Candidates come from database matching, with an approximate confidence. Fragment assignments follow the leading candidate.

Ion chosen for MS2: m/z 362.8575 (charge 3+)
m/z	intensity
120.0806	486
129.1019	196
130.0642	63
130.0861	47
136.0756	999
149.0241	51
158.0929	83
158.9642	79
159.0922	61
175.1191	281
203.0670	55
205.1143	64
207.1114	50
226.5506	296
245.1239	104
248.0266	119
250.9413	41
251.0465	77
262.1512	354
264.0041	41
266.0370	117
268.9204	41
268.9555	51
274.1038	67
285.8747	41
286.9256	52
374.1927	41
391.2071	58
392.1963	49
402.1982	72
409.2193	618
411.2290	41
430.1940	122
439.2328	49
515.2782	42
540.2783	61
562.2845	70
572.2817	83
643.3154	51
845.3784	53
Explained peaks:
ion	m/z
imm. Y	136.0756
y3+	409.2193
imm. F	120.0806
y2+	262.1512
y1+	175.1191
y2-NH3+	245.1239
y4+	572.2817
y1-NH3+	158.0929
int. KSDA	402.1982
int. SDA	274.1038
y3++	205.1143
y3-H2O+	391.2071
int. SD	203.0670
y7+	845.3784
y5+	643.3154
y3-NH3+	392.1963
b5+	515.2782
Proposed peptide: IKSDAYFSR
Match confidence: firm
Error: +0.1 ppm | Explained intensity: 66% | Protein match: Large ribosomal subunit protein uL18 C-terminal eukaryotes domain-containing protein (FOMPIDRAFT_1022326, S8EHU1) | Protein positions: 7-15 | Precursor neutral mass: 1085.551 Da | Specificity: one end was not made by the enzyme | Stretches of unproven order: I1-K2, S3-D4

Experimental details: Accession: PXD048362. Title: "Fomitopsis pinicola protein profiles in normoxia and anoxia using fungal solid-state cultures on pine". Taxon: Fomitopsis pinicola. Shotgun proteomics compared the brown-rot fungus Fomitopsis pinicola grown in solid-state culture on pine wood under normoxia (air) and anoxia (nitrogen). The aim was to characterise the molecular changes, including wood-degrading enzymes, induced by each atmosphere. Peptides were produced with trypsin as the protease. MS/MS acquired on Orbitrap Exploris 480.